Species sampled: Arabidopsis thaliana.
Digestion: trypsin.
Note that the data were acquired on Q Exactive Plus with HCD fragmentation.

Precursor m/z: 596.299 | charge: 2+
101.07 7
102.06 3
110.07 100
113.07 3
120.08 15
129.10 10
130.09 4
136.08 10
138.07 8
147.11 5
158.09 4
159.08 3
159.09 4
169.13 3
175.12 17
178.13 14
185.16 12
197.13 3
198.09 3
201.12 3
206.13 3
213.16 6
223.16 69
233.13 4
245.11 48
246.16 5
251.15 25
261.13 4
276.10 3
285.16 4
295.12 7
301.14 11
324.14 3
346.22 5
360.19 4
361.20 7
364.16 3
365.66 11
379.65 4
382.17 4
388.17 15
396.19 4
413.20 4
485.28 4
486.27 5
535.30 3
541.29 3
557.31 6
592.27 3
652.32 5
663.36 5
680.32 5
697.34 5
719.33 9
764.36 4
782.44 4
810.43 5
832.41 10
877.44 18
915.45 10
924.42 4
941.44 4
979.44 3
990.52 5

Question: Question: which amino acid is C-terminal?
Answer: E = glutamate.

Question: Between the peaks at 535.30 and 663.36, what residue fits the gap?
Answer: The spacing of 128.06 matches glutamine (Q), whose residue mass is 128.06.

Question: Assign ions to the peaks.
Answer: y2 +PE 245.11; y3 +H 382.17; y8 941.44; b2 +HI 251.15; b5 +QGV 535.30; b6 +Q 663.36; b7 +F 810.43; y3-H2O 364.16; y8-NH3 924.42; b3-H2O 361.20; a2 223.16; internal QFH 413.20; Q immonium 101.07; E immonium 102.06; H immonium 110.07; F immonium 120.08

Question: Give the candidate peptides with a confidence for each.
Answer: HIQGVQFHPE
Estimated confidence: 98%
Other possibilities: none in contention

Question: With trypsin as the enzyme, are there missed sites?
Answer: Missed sites: 0.